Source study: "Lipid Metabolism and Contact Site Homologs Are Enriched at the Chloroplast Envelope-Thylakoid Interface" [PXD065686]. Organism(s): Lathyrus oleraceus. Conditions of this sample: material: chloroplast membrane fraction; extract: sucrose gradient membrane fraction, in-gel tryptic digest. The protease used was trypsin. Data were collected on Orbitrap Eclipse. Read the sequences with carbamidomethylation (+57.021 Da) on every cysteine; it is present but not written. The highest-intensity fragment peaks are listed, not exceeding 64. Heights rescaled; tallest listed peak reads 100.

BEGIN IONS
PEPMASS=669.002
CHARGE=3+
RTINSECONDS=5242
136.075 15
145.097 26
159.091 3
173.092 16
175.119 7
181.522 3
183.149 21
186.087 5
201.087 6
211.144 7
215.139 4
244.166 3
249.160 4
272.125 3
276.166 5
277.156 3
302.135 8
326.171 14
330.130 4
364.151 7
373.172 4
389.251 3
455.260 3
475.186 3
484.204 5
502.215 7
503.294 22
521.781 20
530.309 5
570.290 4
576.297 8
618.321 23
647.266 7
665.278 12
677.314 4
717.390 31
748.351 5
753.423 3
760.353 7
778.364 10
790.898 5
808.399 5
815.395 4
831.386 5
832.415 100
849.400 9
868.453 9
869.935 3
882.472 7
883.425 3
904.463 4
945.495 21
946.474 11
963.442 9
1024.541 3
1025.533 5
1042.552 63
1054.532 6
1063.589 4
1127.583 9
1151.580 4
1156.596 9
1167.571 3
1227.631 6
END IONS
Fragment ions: {"Y immonium": 136.075, "a2": 145.097, "b2": 173.092, "y1": 175.119, "int PL-CO": 183.149, "int AN": 186.087, "int AE": 201.087, "int PL": 211.144, "int LT": 215.139, "int YL-CO": 249.160, "int AEA": 272.125, "y2": 276.166, "int YL": 277.156, "b3": 302.135, "int PLD": 326.171, "int EAE": 330.130, "int AEY": 364.151, "b4": 373.172, "y3": 389.251, "b5-H2O": 484.204, "b5": 502.215, "y4": 503.294, "y9^2": 521.781, "y10-NH3^2": 570.290, "y5": 618.321, "b6-H2O": 647.266, "b6": 665.278, "y6": 717.390, "b7-H2O": 760.353, "b7": 778.364, "y14-NH3^2": 808.399, "y7-NH3": 815.395, "b8-H2O": 831.386, "y7": 832.415, "b8": 849.400, "y8": 945.495, "b9": 963.442, "y9-H2O": 1024.541, "y9-NH3": 1025.533, "y9": 1042.552, "y10": 1156.596, "y11": 1227.631}
Top hit: TAEAEYLANPLDVDNLTR
Match probability: 0.99
Molecular formula: C86H137N23O32
Theoretical neutral mass: 2003.9800 Da
Bond coverage: 16 of 17
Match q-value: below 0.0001
Measured neutral mass: 2003.984 Da